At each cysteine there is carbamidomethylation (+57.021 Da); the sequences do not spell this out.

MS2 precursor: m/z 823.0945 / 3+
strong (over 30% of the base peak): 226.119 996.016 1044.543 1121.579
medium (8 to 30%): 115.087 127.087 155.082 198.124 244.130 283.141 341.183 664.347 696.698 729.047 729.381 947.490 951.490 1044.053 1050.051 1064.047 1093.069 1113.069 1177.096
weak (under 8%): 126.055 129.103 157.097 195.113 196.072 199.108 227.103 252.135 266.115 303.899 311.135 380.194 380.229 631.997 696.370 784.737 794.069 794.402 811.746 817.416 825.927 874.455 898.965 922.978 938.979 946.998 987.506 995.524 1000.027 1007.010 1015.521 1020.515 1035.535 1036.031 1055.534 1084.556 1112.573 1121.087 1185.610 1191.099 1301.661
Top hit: PQGPPPPPQGGRPPRPAQ(deam)GQQPPQ [0.50]; or PQGPPPPPQGGRPPRPAQGQ(deam)QPPQ [0.35]; or PQGPPPPPQGGRPPRPAQGQQ(deam)PPQ [0.10]
Positional isomers that this scan does not fully resolve.
Protein match: Basic salivary proline-rich protein 4 (PRB4, P10163); Protein positions: 287-310; Observed mass: 2466.262 Da
Peak labels (top candidate): {"127.087": "internal GP-CO", "155.082": "internal GP", "195.113": "internal PP", "198.124": "a2", "226.119": "b2", "227.103": "y2-NH3", "244.130": "y2", "252.135": "internal GPP", "266.115": "b3-NH3", "283.141": "b3", "341.183": "y3", "380.194": "b4", "729.047": "y21+++", "729.381": "y13++", "817.416": "precursor-NH3+++", "898.965": "y17++", "938.979": "y18-NH3++", "947.490": "y18++", "987.506": "y19-NH3++", "996.016": "y19++", "1000.027": "b20++", "1036.031": "y20-NH3++", "1044.543": "y20++", "1055.534": "b21-NH3++", "1064.047": "b21++", "1084.556": "y21-NH3++", "1093.069": "y21++", "1112.573": "b22++", "1113.069": "y22-NH3++", "1121.579": "y22++", "1177.096": "y23-NH3++", "1185.610": "y23++", "1301.661": "y12"}

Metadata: Organism of origin: Homo sapiens. The sample: material: stimulated saliva; extract: LysC and trypsin digest; method: nano-LC C18 reversed phase, Q Exactive HF, top12 DDA HCD. Fragmented using HCD.